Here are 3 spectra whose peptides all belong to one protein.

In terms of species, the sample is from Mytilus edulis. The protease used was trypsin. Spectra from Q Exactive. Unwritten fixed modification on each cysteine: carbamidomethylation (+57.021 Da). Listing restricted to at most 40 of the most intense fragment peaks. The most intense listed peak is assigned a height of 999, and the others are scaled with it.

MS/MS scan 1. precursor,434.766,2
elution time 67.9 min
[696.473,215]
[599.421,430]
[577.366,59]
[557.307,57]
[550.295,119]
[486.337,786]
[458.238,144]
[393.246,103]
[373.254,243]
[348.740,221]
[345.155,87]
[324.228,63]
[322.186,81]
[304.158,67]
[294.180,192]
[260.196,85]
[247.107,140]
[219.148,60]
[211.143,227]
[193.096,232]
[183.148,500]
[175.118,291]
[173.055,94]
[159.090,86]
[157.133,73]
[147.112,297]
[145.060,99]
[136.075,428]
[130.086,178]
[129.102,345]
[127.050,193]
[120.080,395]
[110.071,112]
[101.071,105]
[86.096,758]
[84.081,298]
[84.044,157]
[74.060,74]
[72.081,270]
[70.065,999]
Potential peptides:
1. GDPLLVVR - 99%
Peak annotations:
[696.473,215] y6
[599.421,430] y5
[577.366,59] none
[557.307,57] none
[550.295,119] none
[486.337,786] y4
[458.238,144] none
[393.246,103] none
[373.254,243] y3
[348.740,221] y6²⁺
[345.155,87] none
[324.228,63] int. PLL
[322.186,81] none
[304.158,67] none
[294.180,192] none
[260.196,85] none
[247.107,140] none
[219.148,60] none
[211.143,227] int. PL
[193.096,232] none
[183.148,500] int. PL-CO
[175.118,291] y1
[173.055,94] b2
[159.090,86] none
[157.133,73] none
[147.112,297] none
[145.060,99] a2
[136.075,428] none
[130.086,178] none
[129.102,345] none
[127.050,193] none
[120.080,395] none
[110.071,112] none
[101.071,105] none
[86.096,758] imm(L/I)
[84.081,298] none
[84.044,157] none
[74.060,74] none
[72.081,270] imm(V)
[70.065,999] imm(P)

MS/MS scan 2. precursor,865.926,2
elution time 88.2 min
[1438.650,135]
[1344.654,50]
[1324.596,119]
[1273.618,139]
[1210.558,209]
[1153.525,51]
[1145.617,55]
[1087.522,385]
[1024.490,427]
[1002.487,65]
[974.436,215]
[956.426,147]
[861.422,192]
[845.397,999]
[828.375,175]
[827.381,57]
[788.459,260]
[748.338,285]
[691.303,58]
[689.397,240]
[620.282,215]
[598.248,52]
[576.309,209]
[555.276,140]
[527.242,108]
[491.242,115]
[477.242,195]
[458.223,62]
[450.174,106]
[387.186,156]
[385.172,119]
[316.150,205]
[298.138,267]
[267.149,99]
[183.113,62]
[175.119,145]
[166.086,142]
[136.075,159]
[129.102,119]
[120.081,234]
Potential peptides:
1. DSLAASVLEPGAENETK - 99%
Peak annotations:
[1438.650,135] none
[1344.654,50] y13
[1324.596,119] none
[1273.618,139] y12
[1210.558,209] none
[1153.525,51] none
[1145.617,55] none
[1087.522,385] y10
[1024.490,427] none
[1002.487,65] none
[974.436,215] y9
[956.426,147] y9-H2O
[861.422,192] none
[845.397,999] y8
[828.375,175] y8-NH3
[827.381,57] y8-H2O
[788.459,260] none
[748.338,285] y7
[691.303,58] none
[689.397,240] none
[620.282,215] y5
[598.248,52] none
[576.309,209] none
[555.276,140] none
[527.242,108] b6-H2O
[491.242,115] y4
[477.242,195] none
[458.223,62] b5
[450.174,106] none
[387.186,156] b4
[385.172,119] none
[316.150,205] b3
[298.138,267] b3-H2O
[267.149,99] none
[183.113,62] none
[175.119,145] none
[166.086,142] none
[136.075,159] none
[129.102,119] y1-H2O
[120.081,234] none

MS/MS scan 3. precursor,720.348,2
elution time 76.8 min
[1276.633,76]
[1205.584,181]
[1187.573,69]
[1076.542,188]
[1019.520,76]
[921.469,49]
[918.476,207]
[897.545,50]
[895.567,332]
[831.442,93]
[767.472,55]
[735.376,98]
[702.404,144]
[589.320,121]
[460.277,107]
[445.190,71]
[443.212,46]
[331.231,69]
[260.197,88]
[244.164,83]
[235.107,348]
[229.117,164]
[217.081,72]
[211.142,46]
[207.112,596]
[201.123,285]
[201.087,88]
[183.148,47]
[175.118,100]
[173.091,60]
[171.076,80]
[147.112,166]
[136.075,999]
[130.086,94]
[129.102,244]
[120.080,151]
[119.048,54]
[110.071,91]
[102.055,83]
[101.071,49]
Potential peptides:
1. YAEGTSELEEAIK - 99%
Peak annotations:
[1276.633,76] y12
[1205.584,181] y11
[1187.573,69] y11-H2O
[1076.542,188] y10
[1019.520,76] y9
[921.469,49] none
[918.476,207] y8
[897.545,50] none
[895.567,332] none
[831.442,93] y7
[767.472,55] none
[735.376,98] none
[702.404,144] y6
[589.320,121] y5
[460.277,107] y4
[445.190,71] none
[443.212,46] int. LEEA
[331.231,69] y3
[260.197,88] y2
[244.164,83] none
[235.107,348] b2
[229.117,164] none
[217.081,72] int. SE
[211.142,46] none
[207.112,596] a2
[201.123,285] none
[201.087,88] int. AE
[183.148,47] none
[175.118,100] none
[173.091,60] int. AE-CO
[171.076,80] none
[147.112,166] y1
[136.075,999] imm(Y)
[130.086,94] y1-NH3
[129.102,244] y1-H2O
[120.080,151] none
[119.048,54] none
[110.071,91] none
[102.055,83] imm(E)
[101.071,49] none

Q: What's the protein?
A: TGM1 (MEDL_25319, A0A8S3RWN7).

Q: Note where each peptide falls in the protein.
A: GDPLLVVR (219-226), YAEGTSELEEAIK (449-461), DSLAASVLEPGAENETK (533-549).

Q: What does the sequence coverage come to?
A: 38 of its 696 residues (5%).